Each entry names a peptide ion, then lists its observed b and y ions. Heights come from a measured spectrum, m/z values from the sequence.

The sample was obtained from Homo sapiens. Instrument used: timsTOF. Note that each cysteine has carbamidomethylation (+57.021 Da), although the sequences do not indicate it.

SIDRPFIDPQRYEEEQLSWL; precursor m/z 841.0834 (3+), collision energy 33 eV
  318.181;0.656 y2
  405.213;0.962 y3
  518.297;0.382 y4
  646.356;0.237 y5
  744.883;0.425 b12²⁺
  775.398;0.360 y6
  809.405;0.758 b13²⁺
  846.897;0.538 y13²⁺
  904.441;0.360 y7
  938.447;0.360 b15²⁺
  944.484;0.812 b8
  1002.477;0.876 b16²⁺
  1059.019;0.898 b17²⁺
  1102.535;1.000 b18²⁺
  1103.550;0.495 y17²⁺
  1195.574;0.715 b19²⁺
  1196.547;0.183 y9
  1577.759;0.172 y12

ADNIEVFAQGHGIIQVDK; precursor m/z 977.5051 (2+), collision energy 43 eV
  262.140;0.721 y2
  301.114;0.450 b3
  489.267;1.000 y4
  543.241;0.910 b5
  602.351;0.604 y5
  642.309;0.874 b6
  772.456;0.549 y7
  860.415;0.757 b8
  909.515;0.622 y8
  966.537;0.351 y9
  988.473;0.640 b9
  1094.595;0.595 y10
  1165.632;0.342 y11
  1182.554;0.432 b11
  1312.701;0.432 y12
  1352.659;0.793 b13
  1411.769;0.496 y13
  1465.743;0.487 b14
  1540.812;0.522 y14

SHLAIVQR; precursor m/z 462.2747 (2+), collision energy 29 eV
  303.178;0.122 y2
  338.182;0.195 b3
  402.246;1.000 y3
  409.219;0.333 b4
  522.303;0.163 b5
  621.372;0.166 b6
  699.451;0.050 y6
  749.430;0.147 b7

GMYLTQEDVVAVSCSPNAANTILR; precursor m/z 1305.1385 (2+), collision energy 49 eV
  502.335;0.252 y4
  566.264;0.149 b5
  616.378;0.209 y5
  687.415;0.281 y6
  823.365;0.205 b7
  969.548;0.225 y9
  1037.461;0.149 b9
  1056.580;0.096 y10
  1136.529;0.205 b10
  1207.566;0.324 b11
  1216.610;0.119 y11
  1303.642;0.109 y12
  1306.635;1.000 b12
  1402.711;0.096 y13
  1473.748;0.215 y14
  1671.885;0.116 y16

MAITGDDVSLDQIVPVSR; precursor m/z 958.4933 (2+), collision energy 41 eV
  316.169;0.870 b3
  458.272;0.373 y4
  474.238;0.745 b5
  557.341;1.000 y5
  670.425;0.969 y6
  704.292;0.503 b7
  803.360;0.609 b8
  913.510;0.342 y8
  1003.477;0.273 b10
  1026.594;0.416 y9
  1113.626;0.553 y10
  1327.722;0.404 y12
  1359.646;0.379 b13
  1458.714;0.168 b14
  1654.836;0.236 b16

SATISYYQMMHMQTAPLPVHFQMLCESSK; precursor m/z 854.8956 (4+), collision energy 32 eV
  460.240;0.561 b5
  633.784;0.626 y10²⁺
  657.286;0.785 b11²⁺
  723.334;0.523 y6
  786.367;0.280 b7
  786.836;0.673 b13²⁺
  872.431;0.607 y15²⁺
  872.878;1.000 b15²⁺
  914.425;0.318 b8
  1045.466;0.514 b9
  1176.506;0.243 b10

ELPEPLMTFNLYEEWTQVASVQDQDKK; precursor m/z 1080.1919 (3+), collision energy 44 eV
  340.187;0.671 b3
  469.229;0.371 b4
  559.296;0.850 y10²⁺
  761.379;0.336 y6
  810.407;0.443 b7
  1091.027;0.236 y18²⁺
  1164.561;0.221 y19²⁺
  1215.085;0.521 y20²⁺
  1385.673;0.707 y23²⁺
  1498.721;1.000 y25²⁺